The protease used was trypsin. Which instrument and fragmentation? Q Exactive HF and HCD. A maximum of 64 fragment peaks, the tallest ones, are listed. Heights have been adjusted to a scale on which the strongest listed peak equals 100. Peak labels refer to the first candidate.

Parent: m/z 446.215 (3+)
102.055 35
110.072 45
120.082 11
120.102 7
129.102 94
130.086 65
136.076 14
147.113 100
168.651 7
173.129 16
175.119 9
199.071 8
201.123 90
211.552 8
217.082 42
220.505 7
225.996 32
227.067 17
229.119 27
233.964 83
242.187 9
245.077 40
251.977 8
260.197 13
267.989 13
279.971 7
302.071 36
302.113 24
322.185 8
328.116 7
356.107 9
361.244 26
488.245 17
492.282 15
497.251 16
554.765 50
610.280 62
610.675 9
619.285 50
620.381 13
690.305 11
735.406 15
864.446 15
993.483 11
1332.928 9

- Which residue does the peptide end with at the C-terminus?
  Lysine, K.

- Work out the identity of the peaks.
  {"147.113": "y1", "260.197": "y2", "361.244": "y3", "492.282": "y4", "620.381": "y5", "735.406": "y6", "864.446": "y7", "993.483": "y8", "497.251": "y8(2+)", "554.765": "y9(2+)", "619.285": "y10(2+)", "229.119": "b2", "129.102": "y1-18", "130.086": "y1-17", "242.187": "y2-18", "488.245": "y8-18(2+)", "610.280": "y10-18(2+)", "201.123": "a2", "217.082": "int ED-28", "227.067": "int ED-18", "245.077": "int ED", "102.055": "E immonium"}

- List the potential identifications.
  {"VEDEEDKMTLK": "near certain, 99%"}

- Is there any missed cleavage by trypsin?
  Missed cleavage count: 1; located after K7.

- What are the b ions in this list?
  b2.

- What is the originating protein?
  Glutamate synthase 1 [NADH], chloroplastic (GLT1, Q9LV03), residues 1582 to 1592 (other genes whose proteins hold it: 3).

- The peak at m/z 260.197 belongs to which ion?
  m/z 260.197: y2, the last 2 residues (LK), charge 1+.